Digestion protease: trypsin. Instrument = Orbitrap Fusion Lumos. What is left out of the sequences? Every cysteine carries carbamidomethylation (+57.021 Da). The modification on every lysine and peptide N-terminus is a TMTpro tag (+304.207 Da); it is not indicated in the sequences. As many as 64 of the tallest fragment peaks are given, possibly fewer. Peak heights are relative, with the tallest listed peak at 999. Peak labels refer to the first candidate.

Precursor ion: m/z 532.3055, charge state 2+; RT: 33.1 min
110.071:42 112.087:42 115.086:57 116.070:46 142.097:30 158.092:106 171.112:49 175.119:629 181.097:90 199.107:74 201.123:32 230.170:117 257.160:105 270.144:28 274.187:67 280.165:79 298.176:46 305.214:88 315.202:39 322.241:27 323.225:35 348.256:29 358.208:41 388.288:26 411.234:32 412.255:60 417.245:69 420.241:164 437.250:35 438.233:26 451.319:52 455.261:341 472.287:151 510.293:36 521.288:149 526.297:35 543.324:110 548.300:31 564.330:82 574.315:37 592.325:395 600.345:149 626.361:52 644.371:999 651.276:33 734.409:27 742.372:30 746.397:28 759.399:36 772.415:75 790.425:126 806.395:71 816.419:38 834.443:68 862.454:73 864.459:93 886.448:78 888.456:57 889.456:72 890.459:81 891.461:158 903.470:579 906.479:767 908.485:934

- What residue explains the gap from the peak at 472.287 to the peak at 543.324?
  The gap is 71.037, which matches alanine (A), residue mass 71.037.

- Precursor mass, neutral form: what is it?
  1062.596 Da; that is (m/z − 1.00728) times 2.

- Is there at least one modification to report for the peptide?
  No modifications to list.

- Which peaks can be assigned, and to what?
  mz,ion
175.119,y1 +R
274.187,y2 +V
472.287,y4 +PT
543.324,y5 +A
644.371,y6 +T
420.241,b1 +D
521.288,b2 +T
592.325,b3 +A
790.425,b5 +PT
158.092,y1-NH3
257.160,y2-NH3
358.208,y3-NH3
455.261,y4-NH3
526.297,y5-NH3
626.361,y6-H2O
574.315,b3-H2O
772.415,b5-H2O
564.330,a3
171.112,PT-CO internal
181.097,PT-H2O internal
199.107,PT internal
201.123,TV internal
270.144,TAP internal
280.165,PTV-H2O internal
298.176,PTV internal
112.087,imm. R-NH3
305.214,tag ion

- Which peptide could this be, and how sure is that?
  - DTAPTVR	98%

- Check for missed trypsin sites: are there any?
  No site was missed.

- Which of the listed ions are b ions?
  b1, b2, b3 and b5.

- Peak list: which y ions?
  y1, y2, y4, y5 and y6.